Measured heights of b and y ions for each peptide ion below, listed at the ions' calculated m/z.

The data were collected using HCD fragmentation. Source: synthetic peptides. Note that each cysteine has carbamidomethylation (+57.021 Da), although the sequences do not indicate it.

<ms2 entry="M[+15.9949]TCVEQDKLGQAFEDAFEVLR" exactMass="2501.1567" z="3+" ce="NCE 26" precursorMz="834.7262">
<mz>175.119 249.090 288.203 387.271 409.121 489.748 504.710 508.189 516.314 561.252 563.282 589.763 637.232 653.792 662.830 663.382 689.310 691.341 734.420 747.883 762.845 765.291 811.930 827.366 849.446 869.444 880.318 884.879 920.398 933.473 978.489 997.995 1008.412 1047.529 1121.497 1125.557 1127.544 1178.068 1196.595 1306.577 1324.653 1377.614 1381.675 1494.759</mz>
<intensity>0.19 0.87 0.13 0.18 0.42 0.02 0.04 0.27 0.25 0.05 0.09 0.05 0.19 0.14 0.02 0.44 0.27 0.04 0.49 0.02 0.07 0.09 0.25 0.05 0.82 0.29 0.14 0.08 0.06 0.33 0.99 0.99 0.06 0.59 0.09 1.00 1.00 0.20 0.65 0.05 0.08 0.05 0.34 0.12</intensity>
<ion>"y1" "b2" "y2" "y3" "b3" "y8++" "b8++" "b4" "y4" "b9++" "y9++" "b10++" "b5" "b11++" "y11++" "y5" "b12++" "y12++" "y6" "y13++" "b13++" "b6" "y14++" "b14++" "y7" "y15++" "b7" "b15++" "b16++" "y16++" "y8" "y17++" "b8" "y18++" "b9" "y9" "y19++" "y20++" "y10" "b11" "y11" "b12" "y12" "y13"</ion>
</ms2>

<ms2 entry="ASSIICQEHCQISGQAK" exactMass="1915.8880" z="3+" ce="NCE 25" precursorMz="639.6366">
<mz>159.076 246.108 359.193 403.230 472.277 490.262 514.751 579.272 603.346 643.301 714.324 723.317 779.859 836.401 879.917 891.435 923.433 1028.494</mz>
<intensity>0.06 0.03 0.05 0.01 0.01 0.04 0.03 0.03 0.02 0.06 0.02 0.63 1.00 0.19 0.38 0.02 0.06 0.02</intensity>
<ion>"b2" "b3" "b4" "y4" "b5" "y5" "y9++" "y10++" "y6" "y11++" "b12++" "y12++" "y13++" "y14++" "y15++" "y8" "y16++" "y9"</ion>
</ms2>

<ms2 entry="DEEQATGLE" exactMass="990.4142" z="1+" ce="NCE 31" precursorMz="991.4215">
<mz>148.060 245.077 261.145 318.166 374.119 419.214 502.178 573.215 674.263 731.284 844.368</mz>
<intensity>0.22 1.00 0.15 0.13 0.90 0.24 0.56 0.72 0.17 0.35 0.13</intensity>
<ion>"y1" "b2" "y2" "y3" "b3" "y4" "b4" "b5" "b6" "b7" "b8"</ion>
</ms2>

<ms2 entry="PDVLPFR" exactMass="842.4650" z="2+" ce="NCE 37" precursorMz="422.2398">
<mz>175.119 213.087 312.155 322.187 419.240 425.239 532.324 631.393 746.420</mz>
<intensity>0.48 1.00 0.26 0.04 0.70 0.02 0.34 0.61 0.69</intensity>
<ion>"y1" "b2" "b3" "y2" "y3" "b4" "y4" "y5" "y6"</ion>
</ms2>

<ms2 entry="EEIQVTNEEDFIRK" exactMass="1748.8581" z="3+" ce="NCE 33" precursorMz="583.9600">
<mz>147.113 259.092 282.187 303.214 339.700 372.177 404.222 416.298 468.743 500.235 525.764 563.366 576.288 599.304 625.822 678.393 689.852 746.394 807.436 810.915 936.479 1050.521 1151.569 1250.638</mz>
<intensity>0.13 0.65 0.09 0.23 0.03 0.05 0.04 0.13 0.09 0.03 0.36 0.36 1.00 0.03 0.76 0.41 0.29 0.14 0.38 0.02 0.28 0.27 0.40 0.14</intensity>
<ion>"y1" "b2" "y4++" "y2" "y5++" "b3" "y6++" "y3" "y7++" "b4" "y8++" "y4" "y9++" "b5" "y10++" "y5" "y11++" "y12++" "y6" "y13++" "y7" "y8" "y9" "y10"</ion>
</ms2>

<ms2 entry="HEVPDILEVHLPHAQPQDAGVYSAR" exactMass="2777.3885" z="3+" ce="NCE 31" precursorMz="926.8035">
<mz>175.119 246.156 267.109 333.188 366.177 467.237 496.251 532.262 578.257 585.301 641.843 652.341 691.341 700.339 723.378 748.866 758.899 794.418 804.425 838.405 858.447 873.937 923.471 933.468 966.464 987.993 1032.536 1044.535 1063.517 1101.077 1158.590 1169.595 1191.575 1207.117 1262.612 1282.679 1399.671 1496.724 1609.808 1746.867</mz>
<intensity>0.08 0.02 1.00 0.03 0.61 0.02 0.04 0.03 0.05 0.12 0.02 0.04 0.06 0.07 0.34 0.18 0.02 0.02 0.23 0.05 0.03 0.05 0.05 0.08 0.02 0.02 0.12 0.03 0.40 0.02 0.01 0.06 0.10 0.15 0.12 0.05 0.05 0.50 0.06 0.04</intensity>
<ion>"y1" "y2" "b2" "y3" "b3" "b8++" "y4" "y10++" "b5" "b10++" "b11++" "y6" "b6" "y13++" "y7" "y14++" "b13++" "b14++" "b7" "y8" "b15++" "y16++" "y17++" "b8" "y9" "y18++" "b9" "y19++" "y10" "y20++" "y21++" "b10" "y11" "y22++" "y12" "b11" "y13" "y14" "y15" "y16"</ion>
</ms2>

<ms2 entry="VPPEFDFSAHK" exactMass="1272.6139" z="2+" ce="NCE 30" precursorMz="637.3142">
<mz>147.113 197.128 284.172 355.209 442.241 539.254 587.780 589.309 704.336 851.405 980.447 1077.500 1174.553</mz>
<intensity>0.03 0.17 0.03 0.01 0.02 0.17 1.00 0.05 0.02 0.06 0.04 0.57 0.02</intensity>
<ion>"y1" "b2" "y2" "y3" "y4" "y9++" "y10++" "y5" "y6" "y7" "y8" "y9" "y10"</ion>
</ms2>